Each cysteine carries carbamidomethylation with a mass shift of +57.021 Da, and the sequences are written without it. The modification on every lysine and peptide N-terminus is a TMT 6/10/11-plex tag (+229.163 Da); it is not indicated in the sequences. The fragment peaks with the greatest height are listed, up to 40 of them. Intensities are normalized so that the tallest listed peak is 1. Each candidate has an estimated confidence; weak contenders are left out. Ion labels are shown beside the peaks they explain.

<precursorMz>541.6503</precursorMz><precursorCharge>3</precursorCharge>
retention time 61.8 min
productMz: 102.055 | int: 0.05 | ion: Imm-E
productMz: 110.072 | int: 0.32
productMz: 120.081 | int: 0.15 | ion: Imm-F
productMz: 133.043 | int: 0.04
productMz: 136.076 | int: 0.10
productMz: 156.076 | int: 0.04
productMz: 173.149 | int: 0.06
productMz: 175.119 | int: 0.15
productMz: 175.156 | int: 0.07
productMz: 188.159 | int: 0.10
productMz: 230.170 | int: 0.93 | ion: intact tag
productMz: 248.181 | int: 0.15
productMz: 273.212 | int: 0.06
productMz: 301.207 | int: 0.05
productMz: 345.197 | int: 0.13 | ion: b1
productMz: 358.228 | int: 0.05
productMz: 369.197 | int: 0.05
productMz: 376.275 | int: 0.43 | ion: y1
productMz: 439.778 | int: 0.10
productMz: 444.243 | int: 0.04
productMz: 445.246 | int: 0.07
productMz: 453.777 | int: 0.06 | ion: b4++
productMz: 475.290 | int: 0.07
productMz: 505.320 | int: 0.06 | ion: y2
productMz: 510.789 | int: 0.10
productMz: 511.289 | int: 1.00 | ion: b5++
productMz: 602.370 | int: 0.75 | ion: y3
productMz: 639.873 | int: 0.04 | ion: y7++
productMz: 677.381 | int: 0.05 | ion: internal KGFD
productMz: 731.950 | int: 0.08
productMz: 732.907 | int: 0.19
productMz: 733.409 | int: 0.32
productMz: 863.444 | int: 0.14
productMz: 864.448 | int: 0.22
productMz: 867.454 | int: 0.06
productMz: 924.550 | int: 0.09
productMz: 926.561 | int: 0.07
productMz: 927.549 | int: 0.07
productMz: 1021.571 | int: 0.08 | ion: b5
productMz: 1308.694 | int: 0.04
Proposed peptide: DKGFDPEK - high, 98%
Formula: C65[13C]12H122N13[15N]3O21; Share of listed intensity explained: 56%; From protein: Lipocalin 1 (LCN1, A0A3Q2H6B9); Precursor neutral mass: 1621.929 Da

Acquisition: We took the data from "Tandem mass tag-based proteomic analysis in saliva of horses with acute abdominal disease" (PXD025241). Organism(s): Equus caballus. Sample conditions: material: saliva; mixed conditions: acute abdominal disease and healthy horses with pooled internal standard. Protein digestion was performed with trypsin. The instrument used was Q Exactive Plus.